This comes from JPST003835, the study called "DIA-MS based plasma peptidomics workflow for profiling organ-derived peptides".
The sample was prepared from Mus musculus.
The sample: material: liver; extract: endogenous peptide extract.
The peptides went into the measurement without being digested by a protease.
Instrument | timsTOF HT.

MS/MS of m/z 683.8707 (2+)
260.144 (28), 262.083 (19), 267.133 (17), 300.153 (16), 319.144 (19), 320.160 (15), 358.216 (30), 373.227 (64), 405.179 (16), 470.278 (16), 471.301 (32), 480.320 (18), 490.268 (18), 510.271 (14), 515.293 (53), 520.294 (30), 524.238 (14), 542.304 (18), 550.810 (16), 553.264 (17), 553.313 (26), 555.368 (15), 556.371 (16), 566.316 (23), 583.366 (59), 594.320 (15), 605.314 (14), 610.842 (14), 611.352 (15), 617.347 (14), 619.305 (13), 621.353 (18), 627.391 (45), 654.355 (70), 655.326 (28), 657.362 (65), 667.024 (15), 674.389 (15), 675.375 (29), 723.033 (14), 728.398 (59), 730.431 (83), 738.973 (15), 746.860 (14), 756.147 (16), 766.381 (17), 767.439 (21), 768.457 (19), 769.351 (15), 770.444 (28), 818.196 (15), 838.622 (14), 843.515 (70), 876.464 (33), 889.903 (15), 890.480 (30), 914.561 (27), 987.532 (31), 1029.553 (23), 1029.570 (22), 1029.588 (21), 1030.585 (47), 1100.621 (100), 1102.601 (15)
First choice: MKLPIFIADAFT (fairly high)
Mods: none
Precursor mass error: -7.2 ppm
Intensity explained: 47%
Cleavages seen: 9 of 11
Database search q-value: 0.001
Precursor neutral mass: 1365.727 Da
Marked peaks: b2 at 260.144; y2 at 267.133; y3-H2O at 320.160; internal PIF at 358.216; b3 at 373.227; internal ADAF at 405.179; b4 at 470.278; internal LPIF at 471.301; b9++ at 515.293; y5 at 524.238; b10-NH3++ at 542.304; b10++ at 550.810; a5 at 555.368; b5 at 583.366; y6-H2O at 619.305; internal PIFIAD at 657.362; precursor-NH3++ at 675.375; b6 at 730.431; y7-H2O at 766.381; b7 at 843.515; b8 at 914.561; b9 at 1029.588; b10 at 1100.621